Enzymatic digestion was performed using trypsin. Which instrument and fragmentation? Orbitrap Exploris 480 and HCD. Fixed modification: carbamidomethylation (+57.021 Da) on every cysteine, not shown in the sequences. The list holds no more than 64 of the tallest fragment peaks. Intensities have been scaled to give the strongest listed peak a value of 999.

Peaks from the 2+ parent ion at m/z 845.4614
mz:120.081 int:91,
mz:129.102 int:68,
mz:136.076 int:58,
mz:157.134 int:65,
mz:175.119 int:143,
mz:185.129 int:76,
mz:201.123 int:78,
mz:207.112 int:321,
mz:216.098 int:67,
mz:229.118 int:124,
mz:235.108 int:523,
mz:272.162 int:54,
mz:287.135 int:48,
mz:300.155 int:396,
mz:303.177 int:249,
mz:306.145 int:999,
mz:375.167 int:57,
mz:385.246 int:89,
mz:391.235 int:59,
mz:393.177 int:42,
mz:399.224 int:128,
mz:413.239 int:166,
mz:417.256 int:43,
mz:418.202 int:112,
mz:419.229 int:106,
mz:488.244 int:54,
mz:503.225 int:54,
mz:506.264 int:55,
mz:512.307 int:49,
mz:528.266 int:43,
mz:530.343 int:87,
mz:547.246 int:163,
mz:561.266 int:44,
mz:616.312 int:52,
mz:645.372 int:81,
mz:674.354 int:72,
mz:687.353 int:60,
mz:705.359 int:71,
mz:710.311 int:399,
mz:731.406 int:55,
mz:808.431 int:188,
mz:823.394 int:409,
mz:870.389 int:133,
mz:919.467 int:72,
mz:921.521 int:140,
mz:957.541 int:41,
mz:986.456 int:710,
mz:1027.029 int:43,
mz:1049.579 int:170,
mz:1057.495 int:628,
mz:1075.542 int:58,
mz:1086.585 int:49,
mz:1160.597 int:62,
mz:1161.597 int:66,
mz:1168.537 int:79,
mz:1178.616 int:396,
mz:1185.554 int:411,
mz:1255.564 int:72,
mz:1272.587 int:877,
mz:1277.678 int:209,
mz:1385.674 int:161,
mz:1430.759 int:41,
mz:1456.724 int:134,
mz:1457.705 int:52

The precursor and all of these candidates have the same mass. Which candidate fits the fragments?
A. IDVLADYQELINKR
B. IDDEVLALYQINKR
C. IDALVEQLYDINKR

The answer is C. Per candidate, the matched b and y ions number 8 for A, 6 for B and 14 for C.

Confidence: 99%
Ion assignments:
175.119 → y1
417.256 → y3
530.343 → y4
645.372 → y5
808.431 → y6
921.521 → y7
1049.579 → y8
1178.616 → y9
1277.678 → y10
731.406 → y12^2
229.118 → b2
300.155 → b3
413.239 → b4
512.307 → b5
1161.597 → y9-17
201.123 → a2
272.162 → a3
385.246 → a4
399.224 → internal DALV
136.076 → immonium Y
Looks chimeric with: SFALSQAYLYEDGAR (2+), giving b2 235.108, y3 303.177, b3 306.145, y4 418.202, b4 419.229, b5 506.264, y5 547.246, b7 705.359, y6 710.311, y7 823.394, y8 986.456, y9 1057.495, y10 1185.554, y11 1272.587, y12 1385.674